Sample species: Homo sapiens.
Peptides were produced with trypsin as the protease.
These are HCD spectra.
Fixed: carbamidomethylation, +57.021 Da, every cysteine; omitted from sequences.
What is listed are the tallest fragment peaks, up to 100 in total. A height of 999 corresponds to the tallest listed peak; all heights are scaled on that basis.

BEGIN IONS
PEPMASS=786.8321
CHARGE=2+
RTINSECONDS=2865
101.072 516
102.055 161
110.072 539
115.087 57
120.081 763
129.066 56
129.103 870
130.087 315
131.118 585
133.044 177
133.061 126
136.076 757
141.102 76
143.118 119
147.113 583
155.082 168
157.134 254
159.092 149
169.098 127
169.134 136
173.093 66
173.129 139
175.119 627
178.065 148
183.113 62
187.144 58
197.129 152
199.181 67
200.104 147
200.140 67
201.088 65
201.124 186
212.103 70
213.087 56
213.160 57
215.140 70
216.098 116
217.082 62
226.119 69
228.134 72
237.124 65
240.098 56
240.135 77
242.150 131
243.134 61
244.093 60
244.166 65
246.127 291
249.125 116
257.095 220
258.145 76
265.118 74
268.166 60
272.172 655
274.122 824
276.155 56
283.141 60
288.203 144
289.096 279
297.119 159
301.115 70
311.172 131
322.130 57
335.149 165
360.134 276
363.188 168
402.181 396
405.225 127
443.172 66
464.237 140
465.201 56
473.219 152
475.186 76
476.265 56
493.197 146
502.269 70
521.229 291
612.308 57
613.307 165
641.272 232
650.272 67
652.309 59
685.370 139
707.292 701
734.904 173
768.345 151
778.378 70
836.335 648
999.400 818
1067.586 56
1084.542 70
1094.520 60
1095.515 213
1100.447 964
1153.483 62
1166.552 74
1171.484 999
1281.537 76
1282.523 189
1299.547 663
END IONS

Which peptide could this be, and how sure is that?
LCQATYEGEWCR (very high)

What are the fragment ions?
1171.484: y9 | 1100.447: y8 | 274.122: b2 | 999.400: y7 | 136.076: immonium Y | 707.292: y5 | 1299.547: y10 | 836.335: y6 | 175.119: y1 | 101.072: immonium Q | 402.181: b3 | 521.229: y3 | 246.127: a2 | 289.096: CQ internal | 360.134: CQA internal | 641.272: y10-H2O 2+ | 1282.523: y10-NH3 | 133.044: immonium C(cam) | 155.082: AT-H2O internal | 335.149: y2 | 102.055: immonium E | 473.219: b4 | 159.092: immonium W | 200.104: QA internal | 1281.537: y10-H2O | 265.118: TY internal | 650.272: y4 | 173.093: AT internal | 237.124: TY-CO internal | 1153.483: y9-H2O | 465.201: ATYE internal

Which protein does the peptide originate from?
ALS2 C-terminal-like protein (ALS2CL, Q60I27), residues 353 to 364.